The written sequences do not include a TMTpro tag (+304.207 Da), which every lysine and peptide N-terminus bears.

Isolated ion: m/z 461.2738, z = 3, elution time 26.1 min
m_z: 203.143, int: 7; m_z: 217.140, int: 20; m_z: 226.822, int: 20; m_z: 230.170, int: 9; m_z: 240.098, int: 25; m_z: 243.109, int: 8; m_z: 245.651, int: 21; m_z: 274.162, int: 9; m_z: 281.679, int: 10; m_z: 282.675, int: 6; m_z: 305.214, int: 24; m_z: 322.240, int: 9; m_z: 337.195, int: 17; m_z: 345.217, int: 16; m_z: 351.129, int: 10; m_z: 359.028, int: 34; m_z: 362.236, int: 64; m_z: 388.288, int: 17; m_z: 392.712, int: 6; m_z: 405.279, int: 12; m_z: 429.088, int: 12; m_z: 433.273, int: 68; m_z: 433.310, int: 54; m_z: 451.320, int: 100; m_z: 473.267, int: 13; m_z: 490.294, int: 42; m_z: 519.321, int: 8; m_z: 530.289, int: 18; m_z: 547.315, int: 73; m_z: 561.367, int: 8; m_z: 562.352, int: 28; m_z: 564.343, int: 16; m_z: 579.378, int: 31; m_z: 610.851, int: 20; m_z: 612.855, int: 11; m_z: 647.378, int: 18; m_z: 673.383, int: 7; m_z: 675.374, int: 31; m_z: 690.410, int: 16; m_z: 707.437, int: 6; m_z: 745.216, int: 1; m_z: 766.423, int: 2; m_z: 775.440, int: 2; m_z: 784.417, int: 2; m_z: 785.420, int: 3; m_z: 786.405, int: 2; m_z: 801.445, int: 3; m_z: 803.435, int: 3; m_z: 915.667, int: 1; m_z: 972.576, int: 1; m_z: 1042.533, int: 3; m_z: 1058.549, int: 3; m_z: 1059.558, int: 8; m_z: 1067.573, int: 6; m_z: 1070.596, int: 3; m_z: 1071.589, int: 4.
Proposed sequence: QGGQQQK [99%]
Mods: only the fixed ones
Formula: C46[13C]14H102N14[15N]4O18
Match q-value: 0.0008
From protein: 2Fe-2S ferredoxin-type domain-containing protein (Bd1190, Q6MNQ1)
Position in protein: 209-215
Organism: Bdellovibrio bacteriovorus
Precursor neutral mass: 1380.800 Da
Interpreted peaks: [(451.320, "y1 +K"), (579.378, "y2 +Q"), (707.437, "y3 +Q"), (433.273, "b1 +Q"), (490.294, "b2 +G"), (547.315, "b3 +G"), (675.374, "b4 +Q"), (803.435, "b5 +Q"), (433.310, "y1-H2O"), (561.367, "y2-H2O"), (562.352, "y2-NH3"), (281.679, "y2-NH3²⁺"), (690.410, "y3-NH3"), (473.267, "b2-NH3"), (530.289, "b3-NH3"), (785.420, "b5-H2O"), (786.405, "b5-NH3"), (405.279, "a1"), (519.321, "a3"), (647.378, "a4"), (775.440, "a5"), (243.109, "int. GGQ"), (305.214, "whole tag")]

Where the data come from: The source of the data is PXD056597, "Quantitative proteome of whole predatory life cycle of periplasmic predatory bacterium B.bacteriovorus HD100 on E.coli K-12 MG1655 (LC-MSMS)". The sample analysed here came from Bdellovibrio bacteriovorus HD100. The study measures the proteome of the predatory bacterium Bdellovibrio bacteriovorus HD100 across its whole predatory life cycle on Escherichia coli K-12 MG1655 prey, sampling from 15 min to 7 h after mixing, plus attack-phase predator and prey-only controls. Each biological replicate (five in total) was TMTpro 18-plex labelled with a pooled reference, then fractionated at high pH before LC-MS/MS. Recorded for this sample: strain: HD100 and K-12 MG1655; material: cell pellet; genotype: wild type; medium: Ca/HEPES buffer. Proteins were cut into peptides with trypsin. Spectra from Orbitrap Fusion Lumos.